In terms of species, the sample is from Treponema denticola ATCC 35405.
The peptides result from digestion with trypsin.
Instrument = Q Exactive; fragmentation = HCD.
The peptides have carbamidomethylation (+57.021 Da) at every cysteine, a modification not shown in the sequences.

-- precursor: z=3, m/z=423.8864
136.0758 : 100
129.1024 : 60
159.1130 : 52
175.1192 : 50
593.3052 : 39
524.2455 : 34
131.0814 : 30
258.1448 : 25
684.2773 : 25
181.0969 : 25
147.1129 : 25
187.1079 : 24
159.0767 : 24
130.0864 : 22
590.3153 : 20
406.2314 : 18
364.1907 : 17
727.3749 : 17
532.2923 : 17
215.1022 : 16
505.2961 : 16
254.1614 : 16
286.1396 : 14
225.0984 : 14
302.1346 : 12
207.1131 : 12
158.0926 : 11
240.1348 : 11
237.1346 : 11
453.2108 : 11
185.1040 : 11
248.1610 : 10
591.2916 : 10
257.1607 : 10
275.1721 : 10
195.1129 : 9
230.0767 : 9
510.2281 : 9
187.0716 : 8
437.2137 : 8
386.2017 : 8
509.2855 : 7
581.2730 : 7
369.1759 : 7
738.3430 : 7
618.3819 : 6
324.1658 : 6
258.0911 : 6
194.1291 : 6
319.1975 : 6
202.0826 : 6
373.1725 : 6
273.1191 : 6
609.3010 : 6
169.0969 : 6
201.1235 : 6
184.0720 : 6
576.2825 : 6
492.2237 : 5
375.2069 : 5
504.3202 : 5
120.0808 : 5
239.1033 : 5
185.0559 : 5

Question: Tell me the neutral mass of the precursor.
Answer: Multiplying (m/z − 1.00728) by 3 gives a neutral mass of 1268.637 Da.

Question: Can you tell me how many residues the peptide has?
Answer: 12 residues in total.

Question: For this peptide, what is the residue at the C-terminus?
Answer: Lysine, K.

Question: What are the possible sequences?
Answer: ASVDAVHSVEQK
Certainty: high

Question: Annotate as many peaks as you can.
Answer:
147.1129: y1 +K
275.1721: y2 +Q
590.3153: y5 +SVE
727.3749: y6 +H
364.1907: y6++
159.0767: b2 +AS
258.1448: b3 +V
373.1725: b4 +D
129.1024: y1-H2O
130.0864: y1-NH3
257.1607: y2-H2O
386.2017: y3-H2O
591.2916: y11-NH3++
240.1348: b3-H2O
131.0814: a2
286.1396: int VDA
302.1346: int SVD
324.1658: int VHS
453.2108: int HSVE

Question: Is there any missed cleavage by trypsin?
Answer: None present.

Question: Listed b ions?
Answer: b2, b3 and b4.

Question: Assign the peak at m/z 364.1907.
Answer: m/z 364.1907 = y6++; the last 6 residues (HSVEQK), charge 2+.

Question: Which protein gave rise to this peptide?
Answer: Citrate lyase, beta subunit (citE, Q73M77), residues 95 to 106.